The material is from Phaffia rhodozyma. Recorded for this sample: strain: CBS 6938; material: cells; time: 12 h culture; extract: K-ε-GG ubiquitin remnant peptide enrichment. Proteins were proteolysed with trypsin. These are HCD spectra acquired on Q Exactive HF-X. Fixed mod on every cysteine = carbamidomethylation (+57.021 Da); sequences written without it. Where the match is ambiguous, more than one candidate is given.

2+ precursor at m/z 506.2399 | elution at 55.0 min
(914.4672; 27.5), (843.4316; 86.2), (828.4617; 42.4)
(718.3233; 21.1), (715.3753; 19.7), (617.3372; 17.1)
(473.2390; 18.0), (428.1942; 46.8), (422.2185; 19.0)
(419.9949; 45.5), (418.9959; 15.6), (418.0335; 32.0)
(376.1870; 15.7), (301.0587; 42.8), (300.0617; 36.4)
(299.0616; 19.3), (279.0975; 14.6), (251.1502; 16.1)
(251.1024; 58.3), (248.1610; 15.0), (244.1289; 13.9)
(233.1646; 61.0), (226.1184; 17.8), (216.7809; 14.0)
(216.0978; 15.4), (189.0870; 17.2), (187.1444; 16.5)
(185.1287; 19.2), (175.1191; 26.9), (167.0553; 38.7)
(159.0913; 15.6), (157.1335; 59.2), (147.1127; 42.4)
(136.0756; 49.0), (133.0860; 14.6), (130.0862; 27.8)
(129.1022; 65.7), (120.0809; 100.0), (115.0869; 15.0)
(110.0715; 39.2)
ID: [Carbamyl]-LHCFYTK (75%)
Precursor neutral mass: 1010.465 Da
Peak identities: y1 +K at 147.11; y2 +T at 248.16; y5 +CFY at 718.32; y6++ +H at 428.19; y1-NH3 at 130.09; a1 at 129.10; H immonium at 110.07; F immonium at 120.08; Y immonium at 136.08